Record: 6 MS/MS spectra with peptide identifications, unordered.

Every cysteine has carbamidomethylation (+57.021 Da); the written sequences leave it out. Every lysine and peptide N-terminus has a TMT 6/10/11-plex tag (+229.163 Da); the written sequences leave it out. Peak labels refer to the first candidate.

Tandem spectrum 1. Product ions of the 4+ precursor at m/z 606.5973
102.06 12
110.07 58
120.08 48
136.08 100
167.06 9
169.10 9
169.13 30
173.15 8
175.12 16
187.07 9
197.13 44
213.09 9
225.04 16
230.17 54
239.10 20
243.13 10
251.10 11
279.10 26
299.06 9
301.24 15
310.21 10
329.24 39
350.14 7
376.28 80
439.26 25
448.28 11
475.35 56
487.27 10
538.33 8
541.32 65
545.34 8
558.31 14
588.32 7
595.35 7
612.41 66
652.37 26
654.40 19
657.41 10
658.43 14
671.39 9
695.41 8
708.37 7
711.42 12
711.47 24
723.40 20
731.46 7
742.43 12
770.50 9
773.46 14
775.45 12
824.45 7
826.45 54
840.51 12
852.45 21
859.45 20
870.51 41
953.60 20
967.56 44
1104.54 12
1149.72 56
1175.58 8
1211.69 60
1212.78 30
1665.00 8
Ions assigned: 376.28 -> y1, 475.35 -> y2, 612.41 -> y3, 711.47 -> y4, 840.51 -> y5, 953.60 -> y6, 1149.72 -> y8, 329.24 -> b1, 541.32 -> b3, 654.40 -> b4, 826.45 -> b6, 1104.54 -> b8, 1175.58 -> b9, 301.24 -> a1, 169.13 -> internal VP-CO, 187.07 -> internal DA, 197.13 -> internal VP, 213.09 -> internal PD, 243.13 -> internal IE, 251.10 -> internal DY-CO, 279.10 -> internal DY, 310.21 -> internal PVI, 350.14 -> internal YDA, 439.26 -> internal PVIE, 538.33 -> internal PVIEV, 102.06 -> imm E, 110.07 -> imm H, 136.08 -> imm Y, 230.17 -> intact tag
Rank 1: VPDIGDYDAVPVIEVHVK
Probability: 99%

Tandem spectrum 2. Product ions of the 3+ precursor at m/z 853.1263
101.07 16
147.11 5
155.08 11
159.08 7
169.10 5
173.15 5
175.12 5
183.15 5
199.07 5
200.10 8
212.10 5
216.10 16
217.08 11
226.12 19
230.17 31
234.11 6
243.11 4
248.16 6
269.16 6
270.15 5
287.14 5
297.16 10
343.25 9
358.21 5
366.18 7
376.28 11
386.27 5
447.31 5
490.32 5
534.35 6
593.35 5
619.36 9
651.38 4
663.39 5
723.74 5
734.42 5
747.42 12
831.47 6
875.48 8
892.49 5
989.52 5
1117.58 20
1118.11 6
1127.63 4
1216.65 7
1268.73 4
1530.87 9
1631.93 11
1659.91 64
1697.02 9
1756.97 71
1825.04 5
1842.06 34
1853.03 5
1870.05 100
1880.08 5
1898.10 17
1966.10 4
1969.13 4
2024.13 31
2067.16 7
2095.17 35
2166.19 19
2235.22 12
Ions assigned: 234.11 -> y2, 386.27 -> b1, 593.35 -> b6(2+), 1530.87 -> b9, 1659.91 -> b10, 1756.97 -> b11, 1870.05 -> b12, 2024.13 -> b14, 2095.17 -> b15, 2166.19 -> b16, 216.10 -> y2-H2O, 217.08 -> y2-NH3, 287.14 -> y3-H2O, 1268.73 -> b7-H2O, 1853.03 -> b12-NH3, 2235.22 -> b17-H2O, 1118.11 -> b17-H2O(2+), 1631.93 -> a10, 1842.06 -> a12, 2067.16 -> a15, 155.08 -> internal PG, 159.08 -> internal AS, 200.10 -> internal AQ, 226.12 -> internal PGA, 297.16 -> internal PGAA, 101.07 -> imm Q, 230.17 -> intact tag
Rank 1: RPTDKETPFEPLPGAASAQS
Probability: 99%

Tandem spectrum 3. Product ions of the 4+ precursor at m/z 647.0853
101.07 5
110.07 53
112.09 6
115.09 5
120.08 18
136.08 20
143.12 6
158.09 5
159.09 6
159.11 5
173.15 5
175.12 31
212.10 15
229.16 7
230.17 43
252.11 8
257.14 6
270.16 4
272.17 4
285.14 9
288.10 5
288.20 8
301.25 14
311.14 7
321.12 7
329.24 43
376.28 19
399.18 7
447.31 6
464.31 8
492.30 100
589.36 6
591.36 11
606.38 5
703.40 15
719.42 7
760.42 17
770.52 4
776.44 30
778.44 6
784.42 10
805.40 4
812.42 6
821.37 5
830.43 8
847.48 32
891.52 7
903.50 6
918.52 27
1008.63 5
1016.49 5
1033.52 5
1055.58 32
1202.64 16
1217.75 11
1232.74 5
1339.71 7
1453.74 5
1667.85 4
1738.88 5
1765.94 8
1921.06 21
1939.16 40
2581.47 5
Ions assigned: 175.12 -> y1, 288.20 -> y2, 591.36 -> y5, 719.42 -> y7, 776.44 -> y8, 847.48 -> y9, 918.52 -> y10, 1055.58 -> y11, 1202.64 -> y12, 1339.71 -> y13, 1453.74 -> y14, 1667.85 -> y16, 329.24 -> b1, 492.30 -> b2, 589.36 -> b3, 703.40 -> b4, 760.42 -> b5, 1033.52 -> b8, 158.09 -> y1-NH3, 830.43 -> b6-NH3, 1016.49 -> b8-NH3, 301.25 -> a1, 464.31 -> a2, 212.10 -> internal PN, 252.11 -> internal NH, 257.14 -> internal HF-CO, 285.14 -> internal HF, 399.18 -> internal NHF, 110.07 -> imm H, 112.09 -> imm R-NH3, 120.08 -> imm F, 136.08 -> imm Y, 230.17 -> intact tag
Rank 1: VYPNGSADVNHFHAAGGAGFVIR
Probability: 99%

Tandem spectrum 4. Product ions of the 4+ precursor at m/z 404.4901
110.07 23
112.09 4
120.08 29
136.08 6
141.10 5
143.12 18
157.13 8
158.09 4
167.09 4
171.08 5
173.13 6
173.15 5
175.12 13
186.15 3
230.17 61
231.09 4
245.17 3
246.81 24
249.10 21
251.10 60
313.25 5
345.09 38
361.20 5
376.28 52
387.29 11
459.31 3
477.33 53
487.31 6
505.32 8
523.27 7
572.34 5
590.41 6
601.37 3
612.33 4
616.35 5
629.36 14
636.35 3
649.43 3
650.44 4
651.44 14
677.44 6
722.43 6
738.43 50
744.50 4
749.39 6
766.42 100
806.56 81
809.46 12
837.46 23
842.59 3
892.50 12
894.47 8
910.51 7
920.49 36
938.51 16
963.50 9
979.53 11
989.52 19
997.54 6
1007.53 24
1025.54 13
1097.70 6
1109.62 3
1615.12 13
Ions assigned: 376.28 -> y1, 477.33 -> y2, 590.41 -> y3, 677.44 -> y4, 572.34 -> b3, 629.36 -> b4, 766.42 -> b5, 837.46 -> b6, 938.51 -> b7, 1025.54 -> b8, 459.31 -> y2-H2O, 612.33 -> b4-NH3, 749.39 -> b5-NH3, 920.49 -> b7-H2O, 1007.53 -> b8-H2O, 601.37 -> a4, 738.43 -> a5, 809.46 -> a6, 910.51 -> a7, 997.54 -> a8, 110.07 -> imm H, 112.09 -> imm R-NH3, 230.17 -> intact tag
Rank 1: RGEGHATSLTK
Probability: 99%

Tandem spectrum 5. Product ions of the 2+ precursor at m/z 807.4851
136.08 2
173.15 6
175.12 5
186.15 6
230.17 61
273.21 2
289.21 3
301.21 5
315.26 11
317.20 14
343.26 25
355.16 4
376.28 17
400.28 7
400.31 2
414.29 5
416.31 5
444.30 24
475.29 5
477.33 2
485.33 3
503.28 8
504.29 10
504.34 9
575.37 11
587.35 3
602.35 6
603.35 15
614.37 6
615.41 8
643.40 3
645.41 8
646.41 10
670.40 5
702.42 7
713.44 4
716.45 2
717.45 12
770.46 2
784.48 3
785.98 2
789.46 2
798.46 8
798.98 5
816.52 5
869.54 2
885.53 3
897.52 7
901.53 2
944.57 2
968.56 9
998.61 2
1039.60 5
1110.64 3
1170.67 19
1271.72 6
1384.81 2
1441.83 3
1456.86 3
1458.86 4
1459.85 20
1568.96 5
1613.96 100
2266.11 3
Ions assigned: 376.28 -> y1, 477.33 -> y2, 645.41 -> y4, 716.45 -> y5, 901.53 -> y7, 301.21 -> b1, 414.29 -> b2, 485.33 -> b3, 614.37 -> b4, 713.44 -> b5, 784.48 -> b6, 273.21 -> a1, 798.98 -> p-NH3(2+), 1613.96 -> p, 230.17 -> intact tag
Rank 1: ALAEVANAPATK
Probability: 90%

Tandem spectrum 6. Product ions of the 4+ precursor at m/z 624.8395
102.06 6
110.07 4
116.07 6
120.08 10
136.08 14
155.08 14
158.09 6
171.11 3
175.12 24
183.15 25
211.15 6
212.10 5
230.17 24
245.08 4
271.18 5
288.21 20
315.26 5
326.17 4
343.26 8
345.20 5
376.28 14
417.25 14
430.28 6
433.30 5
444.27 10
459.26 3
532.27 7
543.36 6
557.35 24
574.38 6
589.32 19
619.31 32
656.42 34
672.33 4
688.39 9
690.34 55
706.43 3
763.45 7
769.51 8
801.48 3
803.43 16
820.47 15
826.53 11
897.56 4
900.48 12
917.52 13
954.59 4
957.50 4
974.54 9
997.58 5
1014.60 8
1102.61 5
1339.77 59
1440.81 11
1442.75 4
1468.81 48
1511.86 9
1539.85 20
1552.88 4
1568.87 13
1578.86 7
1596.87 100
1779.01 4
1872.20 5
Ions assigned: 175.12 -> y1, 288.21 -> y2, 417.25 -> y3, 532.27 -> y4, 619.31 -> y5, 690.34 -> y6, 803.43 -> y7, 900.48 -> y8, 957.50 -> y9, 343.26 -> b1, 589.32 -> b3, 688.39 -> b4, 801.48 -> b5, 1014.60 -> b7, 1339.77 -> b10, 1468.81 -> b11, 1539.85 -> b12, 1596.87 -> b13, 158.09 -> y1-NH3, 271.18 -> y2-NH3, 672.33 -> y6-H2O, 997.58 -> b7-NH3, 1578.86 -> b13-H2O, 315.26 -> a1, 1440.81 -> a11, 1511.86 -> a12, 1568.87 -> a13, 155.08 -> internal GP, 171.11 -> internal LG, 183.15 -> internal PI-CO, 211.15 -> internal PI, 245.08 -> internal DE, 326.17 -> internal PID, 102.06 -> imm E, 230.17 -> intact tag
Rank 1: IMDVLGRPIDEAGPIASDELR
Probability: 99%

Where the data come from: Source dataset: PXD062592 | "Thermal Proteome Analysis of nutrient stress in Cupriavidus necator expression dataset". Organism(s): Cupriavidus necator H16. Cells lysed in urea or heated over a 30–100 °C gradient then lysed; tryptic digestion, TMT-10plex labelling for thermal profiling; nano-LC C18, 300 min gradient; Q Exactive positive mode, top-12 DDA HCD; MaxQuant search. Proteolytic enzyme: trypsin. Recorded on Q Exactive. Fragments with a clear isotope pattern were recalculated as singly charged ions.